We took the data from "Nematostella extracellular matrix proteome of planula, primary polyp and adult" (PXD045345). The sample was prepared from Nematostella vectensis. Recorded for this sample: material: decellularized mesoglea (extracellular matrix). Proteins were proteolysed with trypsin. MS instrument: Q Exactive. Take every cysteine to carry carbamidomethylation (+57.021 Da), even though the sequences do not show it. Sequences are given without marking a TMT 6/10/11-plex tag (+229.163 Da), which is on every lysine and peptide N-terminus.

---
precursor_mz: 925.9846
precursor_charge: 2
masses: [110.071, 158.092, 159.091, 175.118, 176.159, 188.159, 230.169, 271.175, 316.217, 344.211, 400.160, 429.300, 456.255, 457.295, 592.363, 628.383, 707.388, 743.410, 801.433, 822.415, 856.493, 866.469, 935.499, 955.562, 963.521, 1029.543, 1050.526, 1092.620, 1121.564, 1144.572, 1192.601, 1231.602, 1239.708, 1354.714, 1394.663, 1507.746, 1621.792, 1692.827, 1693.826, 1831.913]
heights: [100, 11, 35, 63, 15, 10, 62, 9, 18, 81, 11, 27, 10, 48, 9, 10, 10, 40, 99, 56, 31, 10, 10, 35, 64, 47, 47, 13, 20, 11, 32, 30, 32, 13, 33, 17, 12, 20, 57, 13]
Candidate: NLYSDIDAAWNALR, probability 0.99
Mods: only the fixed ones
Elemental formula: C80[13C]4H128N21[15N]O25
Protein match: palmitoyl-protein hydrolase (NEMVEDRAFT_v1g181382, A7RS48)
Protein positions: 140-153
Observed mass: 1849.955 Da
Assigned peaks: 175.118 (y1), 801.433 (y7), 1029.543 (y9), 1144.572 (y10), 1231.602 (y11), 1394.663 (y12), 1507.746 (y13), 344.211 (b1), 457.295 (b2), 707.388 (b4), 822.415 (b5), 935.499 (b6), 1050.526 (b7), 1121.564 (b8), 1192.601 (b9), 158.092 (y1-NH3), 271.175 (y2-NH3), 456.255 (y4-NH3), 316.217 (a1), 429.300 (a2), 592.363 (a3), 159.091 (immonium W), 230.169 (tag ion)